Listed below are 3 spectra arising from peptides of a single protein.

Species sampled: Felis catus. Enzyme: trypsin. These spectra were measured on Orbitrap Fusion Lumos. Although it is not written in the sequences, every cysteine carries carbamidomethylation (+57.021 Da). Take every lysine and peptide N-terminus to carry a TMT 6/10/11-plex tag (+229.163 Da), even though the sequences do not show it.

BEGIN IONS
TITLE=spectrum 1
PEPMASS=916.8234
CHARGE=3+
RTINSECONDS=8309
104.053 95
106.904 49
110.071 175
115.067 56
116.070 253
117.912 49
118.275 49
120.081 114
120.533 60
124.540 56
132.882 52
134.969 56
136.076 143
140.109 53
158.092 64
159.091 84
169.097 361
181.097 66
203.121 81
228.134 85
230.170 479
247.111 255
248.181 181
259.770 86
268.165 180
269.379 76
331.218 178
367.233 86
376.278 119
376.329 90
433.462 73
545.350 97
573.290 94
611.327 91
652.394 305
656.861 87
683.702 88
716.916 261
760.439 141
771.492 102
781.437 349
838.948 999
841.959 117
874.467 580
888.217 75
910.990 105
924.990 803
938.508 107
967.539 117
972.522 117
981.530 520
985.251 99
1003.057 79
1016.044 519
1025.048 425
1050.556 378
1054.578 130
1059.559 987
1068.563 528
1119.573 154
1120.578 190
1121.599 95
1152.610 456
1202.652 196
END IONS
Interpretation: TITSQWKEEDATLSSPAVVMP, probability 99%
Fragment annotation:
mz,ion
116.070,y1
247.111,y2
331.218,b1
545.350,b3
760.439,b5
652.394,b7++
716.916,b8++
781.437,b9++
838.948,b10++
874.467,b11++
924.990,b12++
981.530,b13++
1025.048,b14++
1068.563,b15++
1152.610,b17++
972.522,b13-H2O++
1016.044,b14-H2O++
1059.559,b15-H2O++
169.097,int PA
268.165,int PAV
367.233,int PAVV
104.053,immonium M
159.091,immonium W
230.170,tag ion

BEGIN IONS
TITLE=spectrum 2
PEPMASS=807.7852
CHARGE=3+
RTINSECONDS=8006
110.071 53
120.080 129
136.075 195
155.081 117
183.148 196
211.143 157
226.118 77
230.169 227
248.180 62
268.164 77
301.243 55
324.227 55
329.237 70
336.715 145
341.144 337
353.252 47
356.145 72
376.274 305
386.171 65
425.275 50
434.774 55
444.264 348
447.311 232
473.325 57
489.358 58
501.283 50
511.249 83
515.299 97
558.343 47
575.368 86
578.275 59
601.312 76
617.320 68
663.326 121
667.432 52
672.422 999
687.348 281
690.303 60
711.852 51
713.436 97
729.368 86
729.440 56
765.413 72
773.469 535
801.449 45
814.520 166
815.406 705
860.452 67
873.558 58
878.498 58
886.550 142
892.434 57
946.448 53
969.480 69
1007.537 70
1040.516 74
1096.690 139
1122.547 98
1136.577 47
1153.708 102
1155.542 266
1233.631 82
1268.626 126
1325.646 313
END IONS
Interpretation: VN(deam)AGDQPGADLGPLITPQAK, probability 99%
Fragment annotation:
mz,ion
376.274,y1
447.311,y2
575.368,y3
672.422,y4
336.715,y4++
773.469,y5
886.550,y6
1096.690,y8
1153.708,y9
329.237,b1
444.264,b2
515.299,b3
687.348,b5
815.406,b6
969.480,b8
1040.516,b9
1155.542,b10
1268.626,b11
1325.646,b12
558.343,y3-NH3
434.774,y6-H2O++
301.243,a1
155.081,int PG
183.148,int PL-CO
211.143,int PL
226.118,int QP
268.164,int LGP
324.227,int PLI
341.144,int DQP
425.275,int PLIT
511.249,int PGADLG
230.169,tag ion

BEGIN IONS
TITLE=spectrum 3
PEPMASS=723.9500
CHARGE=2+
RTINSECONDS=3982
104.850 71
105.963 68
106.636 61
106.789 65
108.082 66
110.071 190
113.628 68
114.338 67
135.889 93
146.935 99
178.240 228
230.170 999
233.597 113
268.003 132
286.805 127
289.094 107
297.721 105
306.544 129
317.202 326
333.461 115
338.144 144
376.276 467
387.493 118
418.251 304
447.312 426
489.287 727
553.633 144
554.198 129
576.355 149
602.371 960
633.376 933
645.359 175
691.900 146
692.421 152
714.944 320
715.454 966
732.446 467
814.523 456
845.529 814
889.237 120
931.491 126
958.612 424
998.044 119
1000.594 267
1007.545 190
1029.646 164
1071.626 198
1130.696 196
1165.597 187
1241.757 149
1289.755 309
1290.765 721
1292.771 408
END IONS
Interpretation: STAILVGEAK, probability 99%
Fragment annotation:
mz,ion
376.276,y1
447.312,y2
576.355,y3
633.376,y4
732.446,y5
845.529,y6
958.612,y7
1029.646,y8
1130.696,y9
317.202,b1
418.251,b2
489.287,b3
602.371,b4
715.454,b5
814.523,b6
1000.594,b8
1071.626,b9
714.944,precursor-H2O++
230.170,tag ion

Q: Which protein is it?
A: methylmalonate-semialdehyde dehydrogenase (CoA acylating) (ALDH6A1, A0ABI8AAA9).

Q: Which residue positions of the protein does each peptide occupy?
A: STAILVGEAK (356-365), VNAGDQPGADLGPLITPQAK (380-399), TITSQWKEEDATLSSPAVVMP (546-566).

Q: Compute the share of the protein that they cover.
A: 51 of 570 residues; coverage 9%.